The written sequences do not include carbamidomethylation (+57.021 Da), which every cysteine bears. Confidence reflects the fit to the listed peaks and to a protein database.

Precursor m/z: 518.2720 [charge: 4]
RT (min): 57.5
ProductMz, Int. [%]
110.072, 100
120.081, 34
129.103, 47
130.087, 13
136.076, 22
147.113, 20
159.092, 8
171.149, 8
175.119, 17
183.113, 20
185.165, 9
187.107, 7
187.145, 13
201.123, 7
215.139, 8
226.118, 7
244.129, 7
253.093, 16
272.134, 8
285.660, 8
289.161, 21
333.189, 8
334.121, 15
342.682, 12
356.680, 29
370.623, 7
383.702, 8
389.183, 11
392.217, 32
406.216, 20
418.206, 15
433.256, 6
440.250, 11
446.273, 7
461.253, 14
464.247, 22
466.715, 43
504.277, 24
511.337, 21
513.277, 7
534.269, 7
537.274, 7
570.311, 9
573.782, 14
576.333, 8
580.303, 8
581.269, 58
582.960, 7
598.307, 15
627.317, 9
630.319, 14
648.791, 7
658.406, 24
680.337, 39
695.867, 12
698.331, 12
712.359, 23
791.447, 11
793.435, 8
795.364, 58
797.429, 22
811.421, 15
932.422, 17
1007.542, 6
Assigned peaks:
- 175.119: y1
- 289.161: y2
- 418.206: y3
- 581.269: y4
- 680.337: y5
- 795.364: y6
- 932.422: y7
- 466.715: y7++
- 573.782: y9++
- 630.319: y10++
- 537.274: y13+++
- 582.960: y14+++
- 461.253: b4
- 598.307: b5
- 712.359: b6
- 356.680: b6++
- 811.421: b7
- 406.216: b7++
- 513.277: b9++
- 695.867: b12++
- 464.247: b12+++
- 272.134: y2-NH3
- 389.183: y6-H2O++
- 580.303: b5-H2O
- 1007.542: b9-H2O
- 504.277: b9-H2O++
- 183.113: a2
- 433.256: a4
- 570.311: a5
- 187.145: int(IT-CO)
- 215.139: int(IT)
- 253.093: int(HD)
- 110.072: immonium H
- 136.076: immonium Y
Top candidate: [Gln->pyro-Glu]-QVLHHNVITLHDVYENR
Chance of being right: 0.99
Alternative assignments: none in contention
Mods: cyclisation to pyroglutamate on the N-terminus; Calculated monoisotopic mass: 2069.0443 Da; Precursor error: +7.1 ppm; Matched intensity: 64%; Backbone bonds with an ion: 14 of 16; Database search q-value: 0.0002; Protein: Death-associated protein kinase 2 (DAPK2, Q9UIK4); Neutral mass: 2069.059 Da; Residues the ladder does not order: Q1-L3

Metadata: Biological source: Homo sapiens. Digestion of the proteins employed trypsin. The mass spectrometer used was LTQ Orbitrap, with HCD as the fragmentation method.